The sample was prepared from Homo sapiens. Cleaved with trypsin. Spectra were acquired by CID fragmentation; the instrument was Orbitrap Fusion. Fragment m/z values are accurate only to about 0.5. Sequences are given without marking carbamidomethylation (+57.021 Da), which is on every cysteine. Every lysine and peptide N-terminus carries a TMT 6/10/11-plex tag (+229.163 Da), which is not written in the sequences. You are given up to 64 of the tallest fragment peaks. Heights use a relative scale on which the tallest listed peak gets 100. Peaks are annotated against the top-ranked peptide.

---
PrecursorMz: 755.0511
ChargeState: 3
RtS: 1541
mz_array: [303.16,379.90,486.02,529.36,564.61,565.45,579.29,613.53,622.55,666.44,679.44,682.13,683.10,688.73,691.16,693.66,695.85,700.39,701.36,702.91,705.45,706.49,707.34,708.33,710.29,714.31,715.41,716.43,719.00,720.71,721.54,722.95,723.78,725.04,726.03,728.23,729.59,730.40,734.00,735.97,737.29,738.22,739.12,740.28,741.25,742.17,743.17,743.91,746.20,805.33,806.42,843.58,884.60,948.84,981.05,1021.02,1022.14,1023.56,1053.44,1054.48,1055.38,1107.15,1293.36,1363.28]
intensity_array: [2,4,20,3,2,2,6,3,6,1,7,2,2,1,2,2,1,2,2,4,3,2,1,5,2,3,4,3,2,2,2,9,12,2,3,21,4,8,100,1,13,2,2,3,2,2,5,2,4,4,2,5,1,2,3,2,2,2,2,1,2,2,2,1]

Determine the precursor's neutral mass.
2262.131 Da, from (m/z − 1.00728) × 3.

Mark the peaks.
y4 579.29
y5 708.33
y6 805.33
b3^2 379.90
b5^2 486.02
b6^2 529.36
b8^2 622.55
b9^2 679.44
b14^2 981.05
b8-18^2 613.53
y6 M+1 806.42

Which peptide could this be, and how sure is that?
KGNPDSVSNTPEM(ox)EQR (99%)